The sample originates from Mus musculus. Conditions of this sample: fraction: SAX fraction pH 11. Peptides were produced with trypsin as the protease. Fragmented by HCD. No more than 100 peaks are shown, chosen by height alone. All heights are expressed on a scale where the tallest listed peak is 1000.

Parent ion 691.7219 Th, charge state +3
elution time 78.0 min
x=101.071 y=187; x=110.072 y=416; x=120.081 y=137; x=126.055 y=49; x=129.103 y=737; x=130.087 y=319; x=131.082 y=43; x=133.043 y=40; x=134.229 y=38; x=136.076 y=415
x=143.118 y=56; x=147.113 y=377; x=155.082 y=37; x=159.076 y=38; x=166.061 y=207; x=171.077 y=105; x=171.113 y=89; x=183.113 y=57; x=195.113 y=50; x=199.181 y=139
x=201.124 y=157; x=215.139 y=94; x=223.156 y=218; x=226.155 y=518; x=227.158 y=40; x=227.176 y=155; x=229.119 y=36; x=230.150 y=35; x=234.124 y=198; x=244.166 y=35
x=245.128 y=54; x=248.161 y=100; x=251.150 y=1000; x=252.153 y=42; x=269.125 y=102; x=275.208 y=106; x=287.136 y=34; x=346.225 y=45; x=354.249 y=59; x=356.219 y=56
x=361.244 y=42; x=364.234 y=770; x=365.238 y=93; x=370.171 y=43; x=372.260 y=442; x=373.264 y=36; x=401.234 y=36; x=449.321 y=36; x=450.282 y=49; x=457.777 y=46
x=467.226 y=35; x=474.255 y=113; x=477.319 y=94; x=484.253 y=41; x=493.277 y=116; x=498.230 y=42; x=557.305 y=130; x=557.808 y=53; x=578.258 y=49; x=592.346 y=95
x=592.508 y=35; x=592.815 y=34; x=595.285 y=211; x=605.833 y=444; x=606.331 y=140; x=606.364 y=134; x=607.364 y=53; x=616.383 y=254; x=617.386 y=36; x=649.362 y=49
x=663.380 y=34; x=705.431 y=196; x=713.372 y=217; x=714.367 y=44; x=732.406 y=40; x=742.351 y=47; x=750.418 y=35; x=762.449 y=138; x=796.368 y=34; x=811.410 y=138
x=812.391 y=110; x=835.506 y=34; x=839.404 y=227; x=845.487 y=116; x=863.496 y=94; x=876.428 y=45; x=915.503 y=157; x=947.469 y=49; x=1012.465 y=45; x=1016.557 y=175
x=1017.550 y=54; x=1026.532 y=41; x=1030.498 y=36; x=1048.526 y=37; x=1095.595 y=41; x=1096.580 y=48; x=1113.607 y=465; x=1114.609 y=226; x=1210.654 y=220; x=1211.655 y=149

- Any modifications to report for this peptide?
  No, none.

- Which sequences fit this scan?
  LHIIEVGTPPTGNQPFPKK
Assignment confidence: 0.99
Not ruled out: none in contention

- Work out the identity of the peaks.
  - 147.113: y1
- 275.208: y2
- 372.260: y3
- 616.383: y5
- 915.503: y8
- 1016.557: y9
- 1113.607: y10
- 557.305: y10^2+
- 1210.654: y11
- 605.833: y11^2+
- 251.150: b2
- 364.234: b3
- 477.319: b4
- 606.364: b5
- 705.431: b6
- 762.449: b7
- 863.496: b8
- 129.103: y1-H2O
- 130.087: y1-NH3
- 354.249: y3-H2O
- 1095.595: y10-H2O
- 1096.580: y10-NH3
- 346.225: b3-H2O
- 845.487: b8-H2O
- 223.156: a2
- 449.321: a4
- 835.506: a8
- 131.082: internal-GT-CO
- 159.076: internal-GT
- 195.113: internal-PP
- 199.181: internal-II-CO
- 201.124: internal-EV-CO
- 226.155: internal-PK
- 227.176: internal-II
- 229.119: internal-EV
- 245.128: internal-PF
- 356.219: internal-IIE
- 370.171: internal-PTGN
- 467.226: internal-PPTGN
- 493.277: internal-HIIE
- 498.230: internal-PTGNQ
- 595.285: internal-PPTGNQ
- 101.071: immonium Q
- 110.072: immonium H
- 120.081: immonium F
- 227.158: internal-PK M+1
- 252.153: b2 M+1
- 365.238: b3 M+1
- 373.264: y3 M+1
- 557.808: y10^2+ M+1
- 606.331: y11^2+ M+1
- 607.364: b5 M+1
- 617.386: y5 M+1
- 1114.609: y10 M+1
- 1211.655: y11 M+1

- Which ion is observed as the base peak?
  Peak m/z 251.150 -> b2: the first 2 residues (LH), charge 1+.